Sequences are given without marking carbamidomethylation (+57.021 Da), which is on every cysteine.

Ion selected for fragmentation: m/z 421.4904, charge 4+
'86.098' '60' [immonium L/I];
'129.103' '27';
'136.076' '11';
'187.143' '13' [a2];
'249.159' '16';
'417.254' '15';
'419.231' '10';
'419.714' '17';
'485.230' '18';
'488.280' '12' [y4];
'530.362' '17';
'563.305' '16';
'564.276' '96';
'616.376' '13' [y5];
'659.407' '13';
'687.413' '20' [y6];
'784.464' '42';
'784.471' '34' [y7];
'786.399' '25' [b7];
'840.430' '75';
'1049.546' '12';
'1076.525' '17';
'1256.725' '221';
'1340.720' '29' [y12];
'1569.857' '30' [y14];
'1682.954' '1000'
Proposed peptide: LTKAEDQLPAKDVVR, 0.90
Molecular formula: C73H127N21O24
Theoretical neutral mass: 1681.9363 Da
Precursor mass error: -2.2 ppm
Explained intensity: 13%
Bond coverage: 7 of 14
Protein match: Protein translocase subunit SecD (secD, A0A327N2P5)
Organism: Pseudomonas fluorescens
Neutral mass: 1681.932 Da

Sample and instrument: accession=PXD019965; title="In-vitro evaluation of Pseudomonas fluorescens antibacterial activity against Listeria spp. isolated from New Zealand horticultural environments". Sample: Pseudomonas fluorescens. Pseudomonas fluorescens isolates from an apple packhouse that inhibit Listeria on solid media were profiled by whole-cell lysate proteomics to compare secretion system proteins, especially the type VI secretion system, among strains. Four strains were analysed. Enzyme used for proteolysis: trypsin. Instrument for these spectra: TripleTOF 6600.